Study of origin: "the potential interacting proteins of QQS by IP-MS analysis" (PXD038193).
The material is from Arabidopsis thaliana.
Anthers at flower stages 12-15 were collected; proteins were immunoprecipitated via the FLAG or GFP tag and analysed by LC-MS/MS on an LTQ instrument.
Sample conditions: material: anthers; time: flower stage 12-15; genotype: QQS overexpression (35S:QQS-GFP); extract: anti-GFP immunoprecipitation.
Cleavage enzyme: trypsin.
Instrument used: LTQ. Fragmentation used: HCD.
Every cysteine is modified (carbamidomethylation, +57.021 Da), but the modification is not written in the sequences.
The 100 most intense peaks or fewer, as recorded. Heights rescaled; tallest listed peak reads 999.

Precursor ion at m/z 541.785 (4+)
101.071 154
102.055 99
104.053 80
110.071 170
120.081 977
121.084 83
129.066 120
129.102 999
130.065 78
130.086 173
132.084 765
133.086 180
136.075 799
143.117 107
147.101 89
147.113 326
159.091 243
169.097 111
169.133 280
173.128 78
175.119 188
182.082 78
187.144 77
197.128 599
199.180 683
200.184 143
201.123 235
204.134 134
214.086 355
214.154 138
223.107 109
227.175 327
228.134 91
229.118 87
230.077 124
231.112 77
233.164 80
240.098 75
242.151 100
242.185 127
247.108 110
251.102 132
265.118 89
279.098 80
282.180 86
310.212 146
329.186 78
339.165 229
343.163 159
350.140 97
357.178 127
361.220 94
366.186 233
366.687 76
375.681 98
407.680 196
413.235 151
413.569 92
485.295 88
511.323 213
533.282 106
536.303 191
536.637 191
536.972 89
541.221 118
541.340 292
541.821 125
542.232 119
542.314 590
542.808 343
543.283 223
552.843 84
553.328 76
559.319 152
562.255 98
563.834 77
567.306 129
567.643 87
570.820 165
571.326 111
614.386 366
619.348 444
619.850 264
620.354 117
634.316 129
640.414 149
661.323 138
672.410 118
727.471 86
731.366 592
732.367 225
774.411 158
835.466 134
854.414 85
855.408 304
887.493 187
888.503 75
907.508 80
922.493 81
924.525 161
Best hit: FM(+15.99)GIPHDLPPALKPGTDVSR [90%]
Modified residues: oxidation on M2 | Theoretical neutral mass: 2163.1147 Da | Matched intensity: 25% | Bond coverage: 8 of 19 | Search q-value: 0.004
Explained peaks:
104.05,immonium M
110.07,immonium H
120.08,immonium F
121.08,immonium F M+1
175.12,y1
231.11,b2-CH4SO
282.18,int(PAL)
357.18,y7-H2O^2+
361.22,y3
366.19,y7^2+
366.69,y7^2+ M+1
407.68,b7^2+
413.24,y12^3+
413.57,y12^3+ M+1
567.31,y16^3+
567.64,y16^3+ M+1
570.82,y11^2+
571.33,y11^2+ M+1
619.35,y12^2+
619.85,y12^2+ M+1
620.35,y12^2+ M+2
634.32,y6
731.37,y7
732.37,y7 M+1